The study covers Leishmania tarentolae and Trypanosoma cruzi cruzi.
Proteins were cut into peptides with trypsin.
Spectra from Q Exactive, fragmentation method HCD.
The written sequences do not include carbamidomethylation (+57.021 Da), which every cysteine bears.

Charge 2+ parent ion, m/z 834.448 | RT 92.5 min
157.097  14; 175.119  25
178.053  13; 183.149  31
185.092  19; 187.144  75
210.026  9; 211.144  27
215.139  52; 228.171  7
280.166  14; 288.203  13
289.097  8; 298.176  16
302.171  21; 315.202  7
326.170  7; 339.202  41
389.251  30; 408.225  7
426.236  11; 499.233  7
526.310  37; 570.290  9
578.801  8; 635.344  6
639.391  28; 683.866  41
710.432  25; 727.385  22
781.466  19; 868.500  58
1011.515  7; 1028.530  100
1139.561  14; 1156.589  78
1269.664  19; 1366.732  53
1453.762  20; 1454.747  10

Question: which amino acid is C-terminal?
Arginine, written R.

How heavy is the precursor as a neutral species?
1666.881 Da; that is (m/z − 1.00728) times 2.

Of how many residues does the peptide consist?
Its length is 15 residues.

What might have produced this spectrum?
#1 TLSPLQCSAALHTLR | secure

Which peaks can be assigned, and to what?
175.119 [y1], 288.203 [y2], 389.251 [y3], 526.310 [y4], 639.391 [y5], 710.432 [y6], 781.466 [y7], 868.500 [y8], 1028.530 [y9], 1156.589 [y10], 578.801 [y10^2+], 1269.664 [y11], 635.344 [y11^2+], 1366.732 [y12], 683.866 [y12^2+], 1453.762 [y13], 727.385 [y13^2+], 215.139 [b2], 302.171 [b3], 426.236 [y8-NH3^2+], 1011.515 [y9-NH3], 1139.561 [y10-NH3], 570.290 [y10-NH3^2+], 187.144 [a2], 157.097 [internal SP-CO], 183.149 [internal PL-CO], 185.092 [internal SP], 211.144 [internal PL], 280.166 [internal LSP-H2O], 289.097 [internal QC], 298.176 [internal LSP], 339.202 [internal PLQ], 499.233 [internal PLQC]